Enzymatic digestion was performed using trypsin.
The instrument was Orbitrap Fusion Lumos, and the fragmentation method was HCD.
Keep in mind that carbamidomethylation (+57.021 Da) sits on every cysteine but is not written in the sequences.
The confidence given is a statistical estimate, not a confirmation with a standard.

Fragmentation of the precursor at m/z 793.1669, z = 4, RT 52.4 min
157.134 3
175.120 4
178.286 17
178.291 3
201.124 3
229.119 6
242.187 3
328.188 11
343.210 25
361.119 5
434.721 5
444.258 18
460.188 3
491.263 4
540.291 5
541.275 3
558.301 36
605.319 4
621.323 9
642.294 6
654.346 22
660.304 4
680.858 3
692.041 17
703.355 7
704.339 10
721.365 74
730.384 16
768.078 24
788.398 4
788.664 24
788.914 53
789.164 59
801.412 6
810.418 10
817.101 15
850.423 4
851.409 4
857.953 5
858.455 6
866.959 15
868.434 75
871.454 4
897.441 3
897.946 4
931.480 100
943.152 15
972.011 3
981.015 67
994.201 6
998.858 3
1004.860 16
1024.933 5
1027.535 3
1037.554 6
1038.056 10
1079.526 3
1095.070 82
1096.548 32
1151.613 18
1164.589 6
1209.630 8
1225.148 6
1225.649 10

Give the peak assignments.
y1 (175.120); internal-VT (201.124); internal-EV (229.119); internal-VLD (328.188); y3 (343.210); b3 (361.119); y7²⁺ (434.721); y4 (444.258); b4 (460.188); y8²⁺ (491.263); y5-H2O (540.291); y5-NH3 (541.275); y5 (558.301); y10²⁺ (605.319); b18³⁺ (621.323); b6-H2O (642.294); b19³⁺ (654.346); b6 (660.304); b13²⁺ (680.858); b20³⁺ (692.041); y6-H2O (703.355); y6-NH3 (704.339); y6 (721.365); b21³⁺ (730.384); b22³⁺ (768.078); b7 (788.398); p-H2O⁴⁺ (788.664); p-NH3⁴⁺ (788.914); p-NH3⁴⁺+i (789.164); b16-H2O²⁺ (801.412); b16²⁺ (810.418); b23³⁺ (817.101); y7-H2O (850.423); y7-NH3 (851.409); b17-H2O²⁺ (857.953); b17-H2O²⁺+i (858.455); b17²⁺ (866.959); y7 (868.434); b24³⁺ (871.454); b18²⁺ (931.480); b26³⁺ (943.152); b19-H2O²⁺ (972.011); b19²⁺ (981.015); b10 (1027.535); b20²⁺ (1037.554); b20²⁺+i (1038.056); y9-NH3 (1079.526); b21²⁺ (1095.070); y9 (1096.548); b22²⁺ (1151.613); b11 (1164.589); y10 (1209.630); b23²⁺ (1225.148); b23²⁺+i (1225.649)

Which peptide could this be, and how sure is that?
DMNVTVKPAAHPVGTTLEVLDLFYNTPAR
ID confidence: 0.99

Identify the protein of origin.
DNA mismatch repair protein MutL (mutL, P23367), residues 129 to 157.

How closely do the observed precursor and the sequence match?
Error in ppm: +3.4 (calculated m/z 793.1642).

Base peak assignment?
m/z 931.480 is labelled b18²⁺, which refers to the first 18 residues (DMNVTVKPAAHPVGTTLE), charge 2+.

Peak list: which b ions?
b3, b4, b6, b7, b10, b11, b13, b16, b17, b18, b19, b20, b21, b22, b23, b24 and b26.